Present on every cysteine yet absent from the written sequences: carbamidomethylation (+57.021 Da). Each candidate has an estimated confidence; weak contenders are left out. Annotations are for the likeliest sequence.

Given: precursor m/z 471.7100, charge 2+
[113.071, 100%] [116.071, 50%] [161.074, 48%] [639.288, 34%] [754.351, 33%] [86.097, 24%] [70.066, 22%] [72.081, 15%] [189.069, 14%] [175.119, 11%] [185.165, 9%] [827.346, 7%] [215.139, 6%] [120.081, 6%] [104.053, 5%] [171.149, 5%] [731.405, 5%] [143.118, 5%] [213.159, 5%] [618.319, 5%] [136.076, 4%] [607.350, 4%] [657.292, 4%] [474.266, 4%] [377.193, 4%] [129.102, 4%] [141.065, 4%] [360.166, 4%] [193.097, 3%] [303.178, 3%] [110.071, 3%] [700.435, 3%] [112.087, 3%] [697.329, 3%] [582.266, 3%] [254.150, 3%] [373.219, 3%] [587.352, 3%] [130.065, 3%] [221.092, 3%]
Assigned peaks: 116.07 [y_1] | 697.33 [y_5] | 754.35 [y_6] | 189.07 [b_2] | 827.35 [b_7] | 161.07 [a_2] | 193.10 [internal GY-CO] | 221.09 [internal GY] | 377.19 [internal GYR] | 582.27 [internal YRFD] | 70.07 [immonium P] | 104.05 [immonium M] | 112.09 [immonium R-NH3] | 120.08 [immonium F] | 136.08 [immonium Y]
Putative peptide: GMGYRFDP
ID confidence: 90%
Other possibilities: nothing close
Molecular formula: C42H59N11O12S
Explained intensity: 44%
Order not fixed by the main ion series: G1-M2, Y4-D7

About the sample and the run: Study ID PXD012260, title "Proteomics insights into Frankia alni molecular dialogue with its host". Organism: Frankia alni ACN14a. The sample: strain: ACN14a. Proteins were proteolysed with trypsin. MS instrument: Q Exactive.